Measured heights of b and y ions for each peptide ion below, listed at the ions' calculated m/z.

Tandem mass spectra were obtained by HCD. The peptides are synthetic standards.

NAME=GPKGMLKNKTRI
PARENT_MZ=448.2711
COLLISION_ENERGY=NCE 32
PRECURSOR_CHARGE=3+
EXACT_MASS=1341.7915
idx  Peak m/z  abundance  annotation
1  132.102  1006  y1
2  155.081  2827  b2
3  283.176  1655  b3
4  316.198  1748  y5^2
5  340.198  979  b4
6  380.245  1747  y6^2
7  389.251  4370  y3
8  413.734  707  b8^2
9  436.787  1295  y7^2
10  471.238  2346  b5
11  517.346  5742  y4
12  530.818  6840  y9^2
13  584.323  3496  b6
14  594.866  7026  y10^2
15  631.389  9999  y5
16  712.417  662  b7
17  759.484  2610  y6

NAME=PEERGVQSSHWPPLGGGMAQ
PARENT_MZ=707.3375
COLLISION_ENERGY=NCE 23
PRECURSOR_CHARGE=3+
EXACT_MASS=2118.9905
idx  Peak m/z  abundance  annotation
1  147.076  5395  y1
2  218.114  3928  y2
3  349.154  219  y3
4  398.701  57  b7^2
5  406.175  92  y4
6  463.197  116  y5
7  485.733  151  b9^2
8  520.218  342  y6
9  554.263  411  b10^2
10  619.293  54  y12^2
11  633.302  252  y7
12  647.302  969  b11^2
13  668.336  132  b6
14  695.829  790  b12^2
15  730.355  256  y8
16  744.355  118  b13^2
17  796.395  202  b7
18  800.897  1550  b14^2
19  827.408  732  y9
20  829.408  803  b15^2
21  857.918  597  b16^2
22  883.427  89  b8
23  886.429  9330  b17^2
24  947.455  70  y18^2
25  951.949  9750  b18^2
26  970.459  85  b9
27  987.468  9999  b19^2
28  1107.518  403  b10
29  1293.597  2090  b11

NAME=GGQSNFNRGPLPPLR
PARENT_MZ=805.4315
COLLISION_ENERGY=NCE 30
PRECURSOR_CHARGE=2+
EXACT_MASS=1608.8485
idx  Peak m/z  abundance  annotation
1  175.119  8617  y1
2  243.109  797  b3
3  330.141  434  b4
4  385.256  727  y3
5  482.309  9403  y4
6  613.307  619  b12^2
7  661.834  518  b13^2
8  692.445  1623  y6
9  749.467  5034  y7
10  861.396  2597  b8
11  918.418  771  b9
12  1128.554  9999  b11
13  1435.744  2783  b14

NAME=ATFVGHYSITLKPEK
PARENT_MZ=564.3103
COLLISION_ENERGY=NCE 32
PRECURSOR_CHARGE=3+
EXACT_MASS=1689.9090
idx  Peak m/z  abundance  annotation
1  147.113  2175  y1
2  173.092  3405  b2
3  187.108  156  y3^2
4  276.155  519  y2
5  320.160  462  b3
6  358.221  710  y6^2
7  373.208  7836  y3
8  414.763  218  y7^2
9  501.303  1979  y4
10  539.811  608  y9^2
11  608.340  2702  y10^2
12  613.309  359  b6
13  614.387  1129  y5
14  636.851  7978  y11^2
15  686.385  6996  y12^2
16  715.435  3093  y6
17  759.919  9999  y13^2
18  810.443  1672  y14^2
19  828.519  983  y7
20  863.405  1011  b8
21  915.551  2441  y8
22  976.489  200  b9
23  1078.614  2573  y9
24  1190.620  233  b11
25  1272.695  546  y11

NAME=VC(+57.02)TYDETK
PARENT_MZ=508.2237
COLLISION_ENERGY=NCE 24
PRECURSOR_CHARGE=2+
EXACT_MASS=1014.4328
idx  Peak m/z  abundance  annotation
1  147.113  231  y1
2  248.160  901  y2
3  260.106  4216  b2
4  328.150  63  y5^2
5  361.154  411  b3
6  377.203  340  y3
7  378.674  40  y6^2
8  458.689  3149  y7^2
9  492.230  550  y4
10  524.217  41  b4
11  639.244  93  b5
12  655.293  1650  y5
13  756.341  9999  y6
14  768.287  95  b6
15  869.335  40  b7
16  916.372  3222  y7

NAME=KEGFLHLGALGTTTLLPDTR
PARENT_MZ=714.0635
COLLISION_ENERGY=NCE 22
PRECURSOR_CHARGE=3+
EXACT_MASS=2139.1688
idx  Peak m/z  abundance  annotation
1  175.119  229  y1
2  276.167  2115  y2
3  356.692  149  b6^2
4  391.194  150  y3
5  408.235  147  y7^2
6  413.235  385  b7^2
7  458.759  182  y8^2
8  477.264  782  b9^2
9  488.246  3530  y4
10  533.806  1753  b10^2
11  562.317  882  b11^2
12  575.319  188  b5
13  601.330  2103  y5
14  612.840  1167  b12^2
15  663.364  1158  b13^2
16  712.378  346  b6
17  713.888  9999  b14^2
18  770.430  2148  b15^2
19  815.462  969  y7
20  826.972  2978  b16^2
21  916.510  926  y8
22  933.012  748  b18^2
23  1006.544  483  y19^2
24  1017.557  174  y9
25  1074.579  845  y10

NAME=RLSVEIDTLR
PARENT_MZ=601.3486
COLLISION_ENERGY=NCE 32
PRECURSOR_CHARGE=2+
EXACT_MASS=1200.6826
idx  Peak m/z  abundance  annotation
1  175.119  4565  y1
2  270.192  245  b2
3  288.203  455  y2
4  349.713  84  b6^2
5  357.224  206  b3
6  389.251  9999  y3
7  407.227  227  b7^2
8  456.293  322  b4
9  457.751  239  b8^2
10  504.278  259  y4
11  585.336  2529  b5
12  617.362  1665  y5
13  698.420  914  b6
14  746.404  598  y6
15  813.446  9970  b7
16  845.473  474  y7
17  914.494  2113  b8
18  932.505  1612  y8
19  1027.578  1629  b9
20  1045.589  2253  y9

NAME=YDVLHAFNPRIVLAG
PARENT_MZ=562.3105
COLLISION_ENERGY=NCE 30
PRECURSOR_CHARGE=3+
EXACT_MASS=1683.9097
idx  Peak m/z  abundance  annotation
1  147.076  3274  y2
2  260.160  206  y3
3  279.098  1096  b2
4  314.658  120  b5^2
5  350.177  177  b6^2
6  378.166  1382  b3
7  491.250  261  b4
8  597.841  456  y11^2
9  607.309  1382  b10^2
10  628.309  948  b5
11  654.383  198  y12^2
12  663.851  2636  b11^2
13  703.917  285  y13^2
14  713.385  9999  b12^2
15  725.467  467  y7
16  761.430  789  y14^2
17  769.928  7367  b13^2
18  805.446  1038  b14^2
19  839.510  251  y8
20  846.414  248  b7
21  960.457  319  b8
22  986.578  242  y9
23  1057.615  280  y10
24  1425.764  99  b12

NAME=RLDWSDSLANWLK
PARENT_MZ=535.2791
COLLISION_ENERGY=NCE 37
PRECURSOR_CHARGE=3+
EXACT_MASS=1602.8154
idx  Peak m/z  abundance  annotation
1  147.113  5742  y1
2  260.197  4016  y2
3  385.219  9999  b3
4  446.276  2739  y3
5  560.319  2134  y4
6  571.299  3144  b4
7  631.356  9628  y5
8  744.440  2378  y6
9  773.358  8290  b6
10  831.472  1589  y7
11  860.390  4416  b7

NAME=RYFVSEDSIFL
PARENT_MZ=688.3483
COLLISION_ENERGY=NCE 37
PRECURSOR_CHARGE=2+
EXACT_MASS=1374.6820
idx  Peak m/z  abundance  annotation
1  132.102  918  y1
2  279.170  5634  y2
3  320.172  177  b2
4  467.240  577  b3
5  566.309  2125  b4
6  653.341  896  b5
7  782.383  1388  b6
8  897.410  8700  b7
9  984.442  9999  b8
10  1097.526  3510  b9
11  1244.595  388  b10

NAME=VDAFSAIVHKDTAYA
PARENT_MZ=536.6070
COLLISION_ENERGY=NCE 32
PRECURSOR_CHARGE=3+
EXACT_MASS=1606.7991
idx  Peak m/z  abundance  annotation
1  215.103  9999  b2
2  253.118  6225  y2
3  286.140  2423  b3
4  544.790  1091  y10^2
5  588.306  1993  y11^2
6  661.841  1693  y12^2
7  668.325  2580  y6
8  697.359  2588  y13^2
9  754.873  2815  y14^2
10  805.384  4360  y7
11  904.452  3945  y8
12  1017.536  2024  y9
13  1088.573  1282  y10
14  1175.605  2220  y11

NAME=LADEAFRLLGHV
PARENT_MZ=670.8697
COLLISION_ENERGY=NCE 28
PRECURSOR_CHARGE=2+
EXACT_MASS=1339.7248
idx  Peak m/z  abundance  annotation
1  118.086  238  y1
2  185.128  2209  b2
3  255.145  3586  y2
4  300.155  1345  b3
5  312.167  5541  y3
6  425.251  1285  y4
7  429.198  712  b4
8  456.774  433  y8^2
9  500.235  454  b5
10  521.296  2469  y9^2
11  538.335  679  y5
12  578.809  3625  y10^2
13  612.330  9999  b11^2
14  614.328  3720  y11^2
15  647.304  220  b6
16  694.436  882  y6
17  803.405  664  b7
18  841.504  1894  y7
19  912.541  1820  y8
20  916.489  1187  b8
21  1029.573  4980  b9
22  1041.584  832  y9
23  1086.594  5400  b10
24  1156.611  2153  y10
25  1223.653  252  b11
26  1227.648  715  y11